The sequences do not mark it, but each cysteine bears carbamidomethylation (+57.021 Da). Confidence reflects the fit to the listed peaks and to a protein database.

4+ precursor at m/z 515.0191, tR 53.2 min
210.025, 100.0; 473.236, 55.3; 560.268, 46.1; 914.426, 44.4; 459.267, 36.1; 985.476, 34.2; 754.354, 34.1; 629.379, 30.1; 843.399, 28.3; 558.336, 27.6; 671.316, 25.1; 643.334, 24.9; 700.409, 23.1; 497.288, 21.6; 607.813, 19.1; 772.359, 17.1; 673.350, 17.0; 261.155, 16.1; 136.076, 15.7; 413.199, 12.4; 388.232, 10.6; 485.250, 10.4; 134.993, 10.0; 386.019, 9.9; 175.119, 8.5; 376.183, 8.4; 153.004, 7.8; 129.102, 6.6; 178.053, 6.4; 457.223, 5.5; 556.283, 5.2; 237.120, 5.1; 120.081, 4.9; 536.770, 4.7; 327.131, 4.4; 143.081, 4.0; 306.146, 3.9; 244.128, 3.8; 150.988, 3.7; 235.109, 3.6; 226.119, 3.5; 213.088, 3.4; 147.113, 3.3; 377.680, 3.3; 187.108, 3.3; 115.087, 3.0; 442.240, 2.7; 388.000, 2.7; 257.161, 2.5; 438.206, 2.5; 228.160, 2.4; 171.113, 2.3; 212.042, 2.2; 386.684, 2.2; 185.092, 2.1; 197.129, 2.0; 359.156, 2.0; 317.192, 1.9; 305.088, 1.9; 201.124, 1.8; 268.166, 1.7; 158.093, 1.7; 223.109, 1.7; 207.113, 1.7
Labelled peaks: 147.113 = y(1), 261.155 = y(2), 376.183 = y(3), 473.236 = y(4), 237.120 = y(4)++, 560.268 = y(5), 673.350 = y(6), 143.081 = b(2), 306.146 = b(3), 607.813 = b(11)++, 129.102 = y(1)-H2O, 244.128 = y(2)-NH3, 359.156 = y(3)-NH3, 115.087 = a(2), 327.131 = internal PDN, 136.076 = imm Y
Putative IDs: {"AAYSTKKYSVDVALSPDNK": "almost certain"}
Modified residues: none
Calculated monoisotopic mass: 2056.0477 Da
Error: -0.2 ppm
Matched intensity: 26%
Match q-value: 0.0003
From protein: Uncharacterized protein (CHLRE_05g241950v5, A8I528)
Protein positions: 61-79
Precursor neutral mass: 2056.047 Da
Order taken from the database: S4-D11, V12-A13

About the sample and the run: Sample origin: Chlamydomonas reinhardtii. Experimental condition: material: isolated lipid droplets; treatment: nitrogen starvation; genotype: wild type. The protein sample was treated with trypsin for digestion. The spectra were recorded on Q Exactive HF.